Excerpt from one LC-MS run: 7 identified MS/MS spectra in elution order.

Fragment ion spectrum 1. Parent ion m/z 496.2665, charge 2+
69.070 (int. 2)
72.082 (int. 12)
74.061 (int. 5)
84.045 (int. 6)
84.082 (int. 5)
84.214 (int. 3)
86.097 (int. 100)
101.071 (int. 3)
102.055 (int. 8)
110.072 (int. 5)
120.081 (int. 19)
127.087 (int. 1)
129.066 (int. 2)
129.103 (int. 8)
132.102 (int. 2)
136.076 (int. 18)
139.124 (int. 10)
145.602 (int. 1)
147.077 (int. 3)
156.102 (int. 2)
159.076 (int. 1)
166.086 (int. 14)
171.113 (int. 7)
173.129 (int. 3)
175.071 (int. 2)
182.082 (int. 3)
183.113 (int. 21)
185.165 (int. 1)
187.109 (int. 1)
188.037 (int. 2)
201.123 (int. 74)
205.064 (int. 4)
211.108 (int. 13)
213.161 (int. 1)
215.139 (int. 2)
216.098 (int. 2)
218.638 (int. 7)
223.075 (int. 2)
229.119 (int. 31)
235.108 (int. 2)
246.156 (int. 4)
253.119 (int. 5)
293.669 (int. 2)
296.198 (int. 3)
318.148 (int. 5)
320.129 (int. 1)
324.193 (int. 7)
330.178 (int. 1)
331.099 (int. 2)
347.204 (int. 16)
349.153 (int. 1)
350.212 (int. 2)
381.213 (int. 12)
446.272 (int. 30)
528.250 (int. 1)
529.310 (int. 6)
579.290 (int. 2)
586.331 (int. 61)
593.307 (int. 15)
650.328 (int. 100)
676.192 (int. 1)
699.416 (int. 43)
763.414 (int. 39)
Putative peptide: EVIGM[+15.9949]VTRA
Reliability: confident
Next best: none in contention
Theoretical neutral mass: 990.5168 Da
Fragment annotation: y2+ = 246.156, y3+ = 347.204, y4+ = 446.272, y5+ = 593.307, y6+ = 650.328, y7+ = 763.414, b2+ = 229.119, y3-NH3+ = 330.178, y5-CH4SO+ = 529.310, y6-CH4SO+ = 586.331, y7-CH4SO+ = 699.416, b2-H2O+ = 211.108, b3-H2O+ = 324.193, b4-H2O+ = 381.213, b5-H2O+ = 528.250, a1+ = 102.055, a2+ = 201.123, int IG = 171.113, int VI-CO = 185.165, int GM[+15.9949] = 205.064, int VI = 213.161, int IGM[+15.9949] = 318.148, immonium V = 72.082, immonium T = 74.061, immonium E-H2O = 84.045, immonium L/I = 86.097

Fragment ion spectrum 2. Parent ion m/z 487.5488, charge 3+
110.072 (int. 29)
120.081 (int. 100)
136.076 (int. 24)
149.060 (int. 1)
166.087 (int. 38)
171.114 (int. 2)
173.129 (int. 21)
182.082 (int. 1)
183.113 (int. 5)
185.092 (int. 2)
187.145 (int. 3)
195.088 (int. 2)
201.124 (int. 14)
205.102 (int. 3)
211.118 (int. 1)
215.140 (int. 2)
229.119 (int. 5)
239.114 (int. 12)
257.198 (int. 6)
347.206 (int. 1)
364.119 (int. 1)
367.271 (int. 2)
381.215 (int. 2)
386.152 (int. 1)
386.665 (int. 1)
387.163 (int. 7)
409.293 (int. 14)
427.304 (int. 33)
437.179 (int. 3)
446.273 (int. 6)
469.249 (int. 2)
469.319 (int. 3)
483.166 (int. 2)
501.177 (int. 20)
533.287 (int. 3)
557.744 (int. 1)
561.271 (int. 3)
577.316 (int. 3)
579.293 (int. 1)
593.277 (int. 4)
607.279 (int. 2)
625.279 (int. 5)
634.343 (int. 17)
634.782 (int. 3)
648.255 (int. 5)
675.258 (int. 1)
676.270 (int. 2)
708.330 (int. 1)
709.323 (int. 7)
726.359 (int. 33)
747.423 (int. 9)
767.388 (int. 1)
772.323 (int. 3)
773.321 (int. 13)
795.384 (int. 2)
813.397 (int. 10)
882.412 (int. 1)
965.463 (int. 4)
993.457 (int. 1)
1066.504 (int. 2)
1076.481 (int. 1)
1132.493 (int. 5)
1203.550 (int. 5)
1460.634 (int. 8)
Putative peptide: HTM[+15.9949]DFSPRSGYF
Reliability: confident
Next best: none in contention
Theoretical neutral mass: 1459.6190 Da
Fragment annotation: y1+ = 166.087, y6+ = 726.359, y7+ = 813.397, b2+ = 239.114, b3+ = 386.152, b4+ = 501.177, b5+ = 648.255, b10+ = 1132.493, y6-NH3+ = 709.323, y7-H2O+ = 795.384, b4-CH4SO+ = 437.179, b4-H2O+ = 483.166, b10-H2O++ = 557.744, a2+ = 211.118, precursor+ = 1460.634, int SP = 185.092, int TM[+15.9949]D = 364.119, immonium H = 110.072, immonium F = 120.081, immonium Y = 136.076

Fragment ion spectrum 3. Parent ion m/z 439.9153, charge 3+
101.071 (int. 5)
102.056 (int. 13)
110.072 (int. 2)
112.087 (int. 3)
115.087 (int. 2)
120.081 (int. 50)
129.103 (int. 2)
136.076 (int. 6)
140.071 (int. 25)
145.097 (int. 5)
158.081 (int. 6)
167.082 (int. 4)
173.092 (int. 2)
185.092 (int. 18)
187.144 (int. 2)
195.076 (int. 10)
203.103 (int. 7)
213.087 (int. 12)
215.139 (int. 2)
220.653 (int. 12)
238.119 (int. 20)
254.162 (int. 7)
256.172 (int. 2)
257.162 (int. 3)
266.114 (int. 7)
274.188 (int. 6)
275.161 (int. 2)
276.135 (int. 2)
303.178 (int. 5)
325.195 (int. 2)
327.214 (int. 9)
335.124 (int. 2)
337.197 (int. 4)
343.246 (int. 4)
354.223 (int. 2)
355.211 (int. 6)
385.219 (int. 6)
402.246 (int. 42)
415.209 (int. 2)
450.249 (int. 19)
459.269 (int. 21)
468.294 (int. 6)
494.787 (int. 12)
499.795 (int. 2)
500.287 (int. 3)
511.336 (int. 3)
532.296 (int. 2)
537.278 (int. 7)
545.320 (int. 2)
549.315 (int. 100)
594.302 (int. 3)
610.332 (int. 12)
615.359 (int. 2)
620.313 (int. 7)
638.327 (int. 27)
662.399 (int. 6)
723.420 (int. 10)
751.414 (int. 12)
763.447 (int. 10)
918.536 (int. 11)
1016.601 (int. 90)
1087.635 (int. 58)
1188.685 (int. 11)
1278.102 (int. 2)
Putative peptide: ETAPRTIFQRV
Reliability: confident
Next best: none in contention
Theoretical neutral mass: 1316.7201 Da
Fragment annotation: y2+ = 274.188, y3+ = 402.246, y4+ = 549.315, y4++ = 275.161, y5+ = 662.399, y6+ = 763.447, y8+ = 1016.601, y9+ = 1087.635, y10+ = 1188.685, y2-NH3+ = 257.162, y8-H2O++ = 499.795, y8-NH3++ = 500.287, b2-H2O+ = 213.087, b5-H2O+ = 537.278, b6-H2O+ = 638.327, b7-H2O+ = 751.414, a1+ = 102.056, a2+ = 203.103, int TA-CO = 145.097, int TA = 173.092, int TI-CO = 187.144, int TI = 215.139, int PR = 254.162, int FQ = 276.135, int PRT-H2O = 337.197, int PRT = 355.211, int PRTI = 468.294, int IFQR = 545.320, int PRTIF = 615.359, immonium Q = 101.071, immonium R-NH3 = 112.087, immonium F = 120.081

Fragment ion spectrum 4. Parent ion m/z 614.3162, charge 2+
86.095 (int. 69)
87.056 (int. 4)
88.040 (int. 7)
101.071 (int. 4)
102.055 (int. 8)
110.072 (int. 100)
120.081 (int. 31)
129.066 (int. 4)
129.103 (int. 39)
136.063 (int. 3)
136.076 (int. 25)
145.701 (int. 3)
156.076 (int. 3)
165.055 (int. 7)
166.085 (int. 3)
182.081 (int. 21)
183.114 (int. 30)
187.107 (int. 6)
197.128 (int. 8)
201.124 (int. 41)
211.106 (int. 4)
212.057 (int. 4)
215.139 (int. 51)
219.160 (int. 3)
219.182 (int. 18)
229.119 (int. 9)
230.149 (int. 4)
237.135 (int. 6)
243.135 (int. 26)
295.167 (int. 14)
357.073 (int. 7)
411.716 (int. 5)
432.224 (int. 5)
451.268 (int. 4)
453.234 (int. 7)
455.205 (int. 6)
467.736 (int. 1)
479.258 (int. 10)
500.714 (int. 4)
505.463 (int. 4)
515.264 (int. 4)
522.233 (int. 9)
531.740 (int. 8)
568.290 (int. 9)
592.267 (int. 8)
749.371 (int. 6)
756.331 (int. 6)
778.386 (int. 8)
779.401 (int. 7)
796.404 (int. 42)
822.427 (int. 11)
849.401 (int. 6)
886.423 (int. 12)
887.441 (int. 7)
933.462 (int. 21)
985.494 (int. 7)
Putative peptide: EIVHGIM[+15.9949]HLY
Reliability: confident
Next best: none in contention
Theoretical neutral mass: 1226.6118 Da
Fragment annotation: y1+ = 182.081, y2+ = 295.167, y3+ = 432.224, y6+ = 749.371, y7+ = 886.423, y8+ = 985.494, b2+ = 243.135, b4+ = 479.258, b7+ = 796.404, b8+ = 933.462, y4-CH4SO+ = 515.264, y7-CH4SO+ = 822.427, b7-H2O+ = 778.386, a1+ = 102.055, a2+ = 215.139, a4+ = 451.268, int VH = 237.135, int HGIM[+15.9949] = 455.205, immonium L/I = 86.095, immonium H = 110.072, immonium Y = 136.076

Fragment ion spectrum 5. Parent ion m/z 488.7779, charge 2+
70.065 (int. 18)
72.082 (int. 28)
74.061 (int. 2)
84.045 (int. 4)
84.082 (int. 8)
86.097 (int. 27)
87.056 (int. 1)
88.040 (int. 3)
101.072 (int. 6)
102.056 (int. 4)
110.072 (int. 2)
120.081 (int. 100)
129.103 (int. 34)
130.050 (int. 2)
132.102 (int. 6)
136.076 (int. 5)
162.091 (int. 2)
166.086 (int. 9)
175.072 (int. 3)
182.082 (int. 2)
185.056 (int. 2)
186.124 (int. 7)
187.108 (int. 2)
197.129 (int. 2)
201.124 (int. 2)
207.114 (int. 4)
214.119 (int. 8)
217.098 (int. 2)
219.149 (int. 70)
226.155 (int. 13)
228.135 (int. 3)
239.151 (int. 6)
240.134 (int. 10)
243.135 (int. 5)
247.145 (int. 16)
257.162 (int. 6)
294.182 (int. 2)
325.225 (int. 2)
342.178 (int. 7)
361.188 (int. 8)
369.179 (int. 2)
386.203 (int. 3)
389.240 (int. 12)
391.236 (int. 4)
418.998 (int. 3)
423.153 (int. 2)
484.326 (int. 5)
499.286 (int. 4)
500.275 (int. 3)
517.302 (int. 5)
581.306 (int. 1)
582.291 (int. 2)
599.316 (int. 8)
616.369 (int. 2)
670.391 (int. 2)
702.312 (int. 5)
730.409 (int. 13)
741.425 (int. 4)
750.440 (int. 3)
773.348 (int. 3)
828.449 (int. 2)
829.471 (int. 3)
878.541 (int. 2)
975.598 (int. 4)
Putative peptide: FVNVQKEL
Reliability: confident
Next best: none in contention
Theoretical neutral mass: 975.5389 Da
Fragment annotation: y1+ = 132.102, y3+ = 389.240, y4+ = 517.302, y5+ = 616.369, y6+ = 730.409, y7+ = 829.471, b2+ = 247.145, b3+ = 361.188, y2-H2O+ = 243.135, y4-H2O+ = 499.286, y4-NH3+ = 500.275, a2+ = 219.149, int VN-CO = 186.124, int VN = 214.119, int VQ = 228.135, int QK = 257.162, int NVQ = 342.178, int QKE = 386.203, immonium V = 72.082, immonium E-H2O = 84.045, immonium K-NH3 = 84.082, immonium L/I = 86.097, immonium N = 87.056, immonium Q = 101.072, immonium E = 102.056, immonium F = 120.081

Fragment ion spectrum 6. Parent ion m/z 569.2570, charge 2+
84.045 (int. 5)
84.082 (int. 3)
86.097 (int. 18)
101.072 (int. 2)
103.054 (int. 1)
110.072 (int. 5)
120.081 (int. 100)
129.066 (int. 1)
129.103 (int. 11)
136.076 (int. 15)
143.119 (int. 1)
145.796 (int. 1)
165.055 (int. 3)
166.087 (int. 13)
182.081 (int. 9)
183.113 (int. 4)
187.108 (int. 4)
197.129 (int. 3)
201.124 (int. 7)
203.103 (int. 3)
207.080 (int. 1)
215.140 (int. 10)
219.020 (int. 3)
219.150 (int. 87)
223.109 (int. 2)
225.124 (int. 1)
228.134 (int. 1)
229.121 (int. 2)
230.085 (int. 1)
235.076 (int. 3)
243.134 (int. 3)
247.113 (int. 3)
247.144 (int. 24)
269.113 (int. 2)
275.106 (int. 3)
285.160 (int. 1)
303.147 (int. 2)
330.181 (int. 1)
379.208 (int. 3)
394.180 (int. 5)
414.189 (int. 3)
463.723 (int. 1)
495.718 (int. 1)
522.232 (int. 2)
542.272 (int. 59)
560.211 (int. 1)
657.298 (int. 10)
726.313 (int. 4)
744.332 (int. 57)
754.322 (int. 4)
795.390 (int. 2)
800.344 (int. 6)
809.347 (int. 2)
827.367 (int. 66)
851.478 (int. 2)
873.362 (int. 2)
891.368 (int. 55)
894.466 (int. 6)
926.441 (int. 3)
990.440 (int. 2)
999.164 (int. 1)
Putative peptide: FVM[+15.9949]SDYRGF
Reliability: confident
Next best: none in contention
Theoretical neutral mass: 1136.4961 Da
Fragment annotation: y1+ = 166.087, y2+ = 223.109, y3+ = 379.208, y4+ = 542.272, y5+ = 657.298, y6+ = 744.332, y7+ = 891.368, y8+ = 990.440, y8++ = 495.718, b2+ = 247.144, b3+ = 394.180, y6-H2O+ = 726.313, y7-CH4SO+ = 827.367, y7-H2O+ = 873.362, y8-CH4SO+ = 926.441, y8-CH4SO++ = 463.723, b3-CH4SO+ = 330.181, a2+ = 219.150, int M[+15.9949]S-CO = 207.080, int M[+15.9949]S = 235.076, int VM[+15.9949] = 247.113, int SDYR = 522.232, immonium F = 120.081, immonium Y = 136.076

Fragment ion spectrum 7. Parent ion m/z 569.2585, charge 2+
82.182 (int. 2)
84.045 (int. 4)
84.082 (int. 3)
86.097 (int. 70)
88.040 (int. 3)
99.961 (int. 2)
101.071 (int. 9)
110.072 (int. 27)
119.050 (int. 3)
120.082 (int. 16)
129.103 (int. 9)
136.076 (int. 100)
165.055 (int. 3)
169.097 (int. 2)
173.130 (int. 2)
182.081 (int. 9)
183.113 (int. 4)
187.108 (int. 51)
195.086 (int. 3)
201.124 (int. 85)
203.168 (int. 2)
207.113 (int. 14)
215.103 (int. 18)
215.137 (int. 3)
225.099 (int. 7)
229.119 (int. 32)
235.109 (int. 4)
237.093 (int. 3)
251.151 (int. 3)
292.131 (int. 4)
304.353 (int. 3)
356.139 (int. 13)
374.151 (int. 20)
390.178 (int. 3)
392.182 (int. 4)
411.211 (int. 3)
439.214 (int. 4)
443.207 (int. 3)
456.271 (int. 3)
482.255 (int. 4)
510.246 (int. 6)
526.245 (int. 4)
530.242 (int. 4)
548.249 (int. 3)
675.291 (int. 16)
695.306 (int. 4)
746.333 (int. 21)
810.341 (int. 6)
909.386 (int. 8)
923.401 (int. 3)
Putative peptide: DLYAGMLHSM
Reliability: confident
Next best: none in contention
Theoretical neutral mass: 1136.4995 Da
Fragment annotation: y2+ = 237.093, y3+ = 374.151, y6+ = 675.291, y7+ = 746.333, y8+ = 909.386, b2+ = 229.119, b3+ = 392.182, y3-H2O+ = 356.139, a1+ = 88.040, a2+ = 201.124, int YA-CO = 207.113, int HS = 225.099, int YA = 235.109, int LH = 251.151, int YAG = 292.131, int GMLH = 439.214, immonium L/I = 86.097, immonium H = 110.072, immonium Y = 136.076

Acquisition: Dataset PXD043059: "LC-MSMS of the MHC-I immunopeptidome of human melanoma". The biological material was derived from Homo sapiens. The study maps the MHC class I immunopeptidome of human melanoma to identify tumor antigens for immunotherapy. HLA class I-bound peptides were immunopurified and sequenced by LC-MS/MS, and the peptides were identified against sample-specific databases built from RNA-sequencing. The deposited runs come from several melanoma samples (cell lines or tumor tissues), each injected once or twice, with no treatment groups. Sample details: extract: MHC class I immunoprecipitated peptides. The peptides were measured without protease digestion. The spectra were recorded on orbitrap.